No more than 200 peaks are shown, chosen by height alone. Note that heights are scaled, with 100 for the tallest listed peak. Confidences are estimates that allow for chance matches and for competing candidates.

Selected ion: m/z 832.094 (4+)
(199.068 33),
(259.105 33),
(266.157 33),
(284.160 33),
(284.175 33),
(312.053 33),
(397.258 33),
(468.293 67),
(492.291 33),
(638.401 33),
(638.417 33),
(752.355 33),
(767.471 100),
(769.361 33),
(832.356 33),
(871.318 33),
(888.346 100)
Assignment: AAEDRDDDEDGEDEES(ph)GKEDAAEEGLALHK 60%
Observed mass: 3324.347 Da
Assignments: 284.175 = y2 | 397.258 = y3 | 468.293 = y4 | 638.401 = y6 | 871.318 = b8-NH3 | 888.346 = b8

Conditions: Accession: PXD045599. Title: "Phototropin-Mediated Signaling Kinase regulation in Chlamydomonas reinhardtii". The analysed material came from Chlamydomonas reinhardtii. Cell lysis, methanol-chloroform precipitation, trypsin digestion, C18 cleanup, Fe-IMAC phosphopeptide enrichment, nanoUPLC C18 separation, TripleTOF 5600, label-free. Proteins were cut into peptides with trypsin. The mass spectrometer used for acquisition was TripleTOF 5600.